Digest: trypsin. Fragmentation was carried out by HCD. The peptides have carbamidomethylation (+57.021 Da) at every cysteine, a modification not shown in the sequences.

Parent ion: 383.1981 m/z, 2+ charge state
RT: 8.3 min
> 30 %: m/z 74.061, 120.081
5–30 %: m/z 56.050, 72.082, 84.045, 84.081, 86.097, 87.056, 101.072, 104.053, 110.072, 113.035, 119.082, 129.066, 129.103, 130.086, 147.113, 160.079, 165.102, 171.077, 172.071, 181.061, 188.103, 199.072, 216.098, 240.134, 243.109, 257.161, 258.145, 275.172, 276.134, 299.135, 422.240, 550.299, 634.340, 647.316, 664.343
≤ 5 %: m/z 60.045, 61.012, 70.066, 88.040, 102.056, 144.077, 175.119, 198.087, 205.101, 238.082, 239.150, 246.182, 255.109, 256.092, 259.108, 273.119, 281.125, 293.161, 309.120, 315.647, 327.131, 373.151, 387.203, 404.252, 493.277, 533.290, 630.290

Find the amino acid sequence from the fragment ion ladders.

The precursor at m/z 383.1981, charge 2+, has a neutral mass of 764.382 Da.

y ions, from the C-terminus, starting at water plus a proton (19.018):
y1 147.113: +128.095 = K
y2 275.172: +128.059 = Q
y3 422.240: +147.068 = F
y4 493.277: +71.037 = A
y5 550.299: +57.022 = G
y6 664.343: +114.044 = N
Mass difference, last y ion to MH+: 101.05 = T

The b ladder begins at 1.007 (a proton) and is read from the N-terminus:
b2 216.098: +215.091 = a gap that could be N + T, or Q + S
b3 273.119: +57.021 = G

The matching sequence is TNGAFQK, which has a calculated mass of 764.382 Da.

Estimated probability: 0.99
Ions assigned:
mz,ion
147.113,y1
275.172,y2
422.240,y3
493.277,y4
550.299,y5
664.343,y6
216.098,b2
273.119,b3
129.103,y1-H2O
130.086,y1-NH3
257.161,y2-H2O
258.145,y2-NH3
647.316,y6-NH3
198.087,b2-H2O
199.072,b2-NH3
255.109,b3-H2O
256.092,b3-NH3
327.131,b4-NH3
74.061,a1
188.103,a2
129.066,internal-GA
144.077,internal-NG-CO
172.071,internal-NG
243.109,internal-NGA
276.134,internal-FQ
84.045,Q-NH3 immonium
84.081,K-NH3 immonium
87.056,N immonium
101.072,Q immonium
120.081,F immonium